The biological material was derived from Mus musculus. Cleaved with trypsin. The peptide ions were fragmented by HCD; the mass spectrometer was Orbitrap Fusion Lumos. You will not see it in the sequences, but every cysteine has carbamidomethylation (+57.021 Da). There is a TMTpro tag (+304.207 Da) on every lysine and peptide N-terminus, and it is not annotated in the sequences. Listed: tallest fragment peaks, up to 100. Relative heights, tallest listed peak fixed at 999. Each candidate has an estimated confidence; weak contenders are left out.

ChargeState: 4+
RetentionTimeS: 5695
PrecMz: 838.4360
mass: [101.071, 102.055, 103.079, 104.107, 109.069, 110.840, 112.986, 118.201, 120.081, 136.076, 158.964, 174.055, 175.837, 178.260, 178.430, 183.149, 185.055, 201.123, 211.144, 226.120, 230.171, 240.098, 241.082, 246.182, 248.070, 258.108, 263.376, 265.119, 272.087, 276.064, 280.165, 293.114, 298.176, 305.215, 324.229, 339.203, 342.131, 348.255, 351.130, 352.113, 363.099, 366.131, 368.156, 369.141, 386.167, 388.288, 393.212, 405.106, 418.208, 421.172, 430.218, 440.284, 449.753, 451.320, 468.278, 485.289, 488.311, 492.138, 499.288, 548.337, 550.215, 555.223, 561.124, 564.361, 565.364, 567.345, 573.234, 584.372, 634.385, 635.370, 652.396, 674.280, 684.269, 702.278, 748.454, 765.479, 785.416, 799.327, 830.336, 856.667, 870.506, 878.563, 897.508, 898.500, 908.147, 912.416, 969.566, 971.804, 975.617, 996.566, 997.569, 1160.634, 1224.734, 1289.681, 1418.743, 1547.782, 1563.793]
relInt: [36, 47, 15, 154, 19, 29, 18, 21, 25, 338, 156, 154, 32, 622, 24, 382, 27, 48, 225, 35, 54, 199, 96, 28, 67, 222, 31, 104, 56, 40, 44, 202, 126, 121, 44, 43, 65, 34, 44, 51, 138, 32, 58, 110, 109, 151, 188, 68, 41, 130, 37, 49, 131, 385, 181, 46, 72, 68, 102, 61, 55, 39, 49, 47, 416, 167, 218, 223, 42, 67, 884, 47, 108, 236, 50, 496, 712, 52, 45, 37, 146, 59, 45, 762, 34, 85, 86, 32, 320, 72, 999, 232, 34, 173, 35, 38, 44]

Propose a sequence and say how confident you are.
YVW(diox)LVYEQEQPLSCDEPILSNK
Estimated probability: 0.90

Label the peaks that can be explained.
imm(Q) = 101.071, imm(E) = 102.055, imm(Y) = 136.076, internal PL-CO = 183.149, internal LS = 201.123, internal PL = 211.144, internal QP = 226.120, internal EQ-H2O = 240.098, internal SC = 248.070, internal EQ = 258.108, internal YE-CO = 265.119, internal CD = 276.064, internal PLS-H2O = 280.165, internal YE = 293.114, internal PLS = 298.176, tag ion = 305.215, internal PIL = 324.229, internal QPL = 339.203, internal DEP = 342.131, internal SCD = 363.099, internal QEQ-H2O = 368.156, internal QEQ = 386.167, internal CDE = 405.106, internal YEQ = 421.172, a1 = 440.284, y1 = 451.320, b1 = 468.278, y6^2 = 488.311, internal SCDE = 492.138, y2-NH3 = 548.337, internal YEQE = 550.215, y2 = 565.364, b2 = 567.345, internal PLSCD = 573.234, y3-H2O = 634.385, y3-NH3 = 635.370, y3 = 652.396, internal PLSCDE = 702.278, y4-NH3 = 748.454, y4 = 765.479, b3 = 785.416, a4 = 870.506, y5 = 878.563, b4 = 898.500, y6 = 975.617, b5 = 997.569, b6 = 1160.634, b7 = 1289.681

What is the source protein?
Phosphatidylethanolamine-binding protein 1 (Pebp1, P70296), residues 120 to 141.